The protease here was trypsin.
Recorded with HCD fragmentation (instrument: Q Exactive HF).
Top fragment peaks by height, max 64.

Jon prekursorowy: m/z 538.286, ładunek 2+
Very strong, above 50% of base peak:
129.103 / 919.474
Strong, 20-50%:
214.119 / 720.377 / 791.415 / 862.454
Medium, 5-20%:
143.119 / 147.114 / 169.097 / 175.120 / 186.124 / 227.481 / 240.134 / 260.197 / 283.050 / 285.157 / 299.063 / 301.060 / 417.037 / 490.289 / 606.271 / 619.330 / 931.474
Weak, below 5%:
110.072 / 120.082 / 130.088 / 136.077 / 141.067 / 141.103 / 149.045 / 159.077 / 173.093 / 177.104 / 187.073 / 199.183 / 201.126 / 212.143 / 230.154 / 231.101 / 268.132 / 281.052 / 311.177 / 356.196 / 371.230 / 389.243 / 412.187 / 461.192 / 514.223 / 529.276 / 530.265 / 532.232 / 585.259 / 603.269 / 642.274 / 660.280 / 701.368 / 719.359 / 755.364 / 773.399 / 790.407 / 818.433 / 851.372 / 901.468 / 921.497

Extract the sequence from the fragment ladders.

Converting the precursor at m/z 538.286 (2+) to neutral mass gives 1074.557 Da.

y ions: C-terminus first, starting mass water plus a proton (19.018):
y1 147.114: +128.096 = K
y2 260.197: +113.083 = L/I
y3 389.243: +129.046 = E
y4 490.289: +101.046 = T
y5 619.330: +129.041 = E
y6 720.377: +101.047 = T
y7 791.415: +71.038 = A
y8 862.454: +71.039 = A
y9 919.474: +57.020 = G
From the final y ion to the full peptide (MH+): 156.09 = V with the terminal +57.02

Reading the b ions from the N-terminus, with a proton (1.007) as the start:
b2 214.119: +213.112 = possibly G + R, or N + V (order not shown)
b3 285.157: +71.038 = A
b4 356.196: +71.039 = A

The peptide (+57.02)-VGAATETELK is the match, with a theoretical mass of 1074.556 Da. The ladders do not distinguish L from I.

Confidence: probable
Assigned peaks: 129.103 (a1), 130.088 (y1-NH3), 147.114 (y1), 173.093 (int(AT)), 186.124 (a2), 214.119 (b2), 260.197 (y2), 285.157 (b3), 356.196 (b4), 371.230 (y3-H2O), 389.243 (y3), 461.192 (int(TETE)), 490.289 (y4), 529.276 (precursor-H2O++), 619.330 (y5), 720.377 (y6), 773.399 (y7-H2O), 791.415 (y7), 862.454 (y8), 901.468 (y9-H2O), 919.474 (y9)